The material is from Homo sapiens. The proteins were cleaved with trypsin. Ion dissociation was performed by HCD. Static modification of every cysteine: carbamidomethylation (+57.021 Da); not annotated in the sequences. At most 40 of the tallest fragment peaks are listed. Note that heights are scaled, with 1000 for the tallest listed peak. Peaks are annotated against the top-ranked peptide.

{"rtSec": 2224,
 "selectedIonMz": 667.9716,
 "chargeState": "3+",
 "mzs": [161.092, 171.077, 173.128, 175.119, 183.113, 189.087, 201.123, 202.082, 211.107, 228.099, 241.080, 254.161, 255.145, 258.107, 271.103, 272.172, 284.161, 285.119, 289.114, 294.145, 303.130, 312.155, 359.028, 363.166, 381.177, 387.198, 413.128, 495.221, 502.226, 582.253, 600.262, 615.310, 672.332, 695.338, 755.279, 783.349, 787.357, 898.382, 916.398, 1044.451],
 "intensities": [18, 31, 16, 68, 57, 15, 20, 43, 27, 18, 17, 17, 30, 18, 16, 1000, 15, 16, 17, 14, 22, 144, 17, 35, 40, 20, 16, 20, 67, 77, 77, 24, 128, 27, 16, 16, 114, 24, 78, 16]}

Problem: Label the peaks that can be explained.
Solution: y1 +R = 175.119, y2 +P = 272.172, y3 +D = 387.198, y4 +D = 502.226, y5 +L = 615.310, y6 +G = 672.332, y7 +D = 787.357, y8 +E = 916.398, y9 +Q = 1044.451, b2 +[-17.0265]-QV = 211.107, b3 +T = 312.155, b6 +SNS = 600.262, y2-18 = 254.161, y2-17 = 255.145, y8-18 = 898.382, b3-18 = 294.145, b4-18 = 381.177, b5-18 = 495.221, b6-18 = 582.253, b7-18 = 695.338, b8-17 = 783.349, a2 = 183.113, a3 = 284.161, internal TS-28 = 161.092, internal TS-18 = 171.077, internal VT-28 = 173.128, internal TS = 189.087, internal VT = 201.123, internal SN = 202.082, internal QE = 258.107, internal SNS-18 = 271.103, internal TSN-18 = 285.119, internal SNS = 289.114, internal TSN = 303.130

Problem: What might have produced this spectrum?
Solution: [-17.0265]-QVTSNSLSGTQEDGLDDPR - confident, 99%

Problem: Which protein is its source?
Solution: Alpha-2-macroglobulin receptor-associated protein (LRPAP1, P30533), residues 132 to 150.